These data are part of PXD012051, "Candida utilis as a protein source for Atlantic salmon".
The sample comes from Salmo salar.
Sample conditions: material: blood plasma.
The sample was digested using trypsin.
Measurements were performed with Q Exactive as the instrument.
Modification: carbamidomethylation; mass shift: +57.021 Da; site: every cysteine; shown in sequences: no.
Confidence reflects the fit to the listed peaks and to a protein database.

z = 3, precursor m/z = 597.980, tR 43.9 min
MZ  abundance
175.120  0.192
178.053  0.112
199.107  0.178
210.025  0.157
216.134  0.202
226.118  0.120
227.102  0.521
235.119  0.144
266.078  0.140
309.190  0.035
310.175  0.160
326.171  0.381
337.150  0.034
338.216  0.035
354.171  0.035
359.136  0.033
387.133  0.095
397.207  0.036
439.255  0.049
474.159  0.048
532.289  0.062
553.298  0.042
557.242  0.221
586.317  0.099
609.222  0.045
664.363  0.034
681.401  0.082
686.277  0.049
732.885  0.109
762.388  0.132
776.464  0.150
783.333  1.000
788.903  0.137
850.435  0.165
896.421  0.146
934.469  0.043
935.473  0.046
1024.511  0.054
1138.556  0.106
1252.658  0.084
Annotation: 199.107 y3²⁺ | 216.134 b2 | 227.102 int PE | 310.175 y2 | 326.171 int PEV | 387.133 int PEC | 397.207 y3 | 439.255 int PEVL | 553.298 int PEVLN | 557.242 y4 | 686.277 y5 | 732.885 b13-H2O²⁺ | 783.333 y6 | 788.903 y13²⁺ | 896.421 y7 | 1024.511 y8 | 1138.556 y9
Top candidate: SKPEVLNKLPECSYK - very strong
Calculated monoisotopic mass: 1790.9237 Da | Bonds covered: 9 of 14 | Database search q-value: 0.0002 | Organism: Salmo salar | Cleavage: one end was not made by the enzyme | Order not fixed by the main ion series: S1-K2, P3-L6, Y14-K15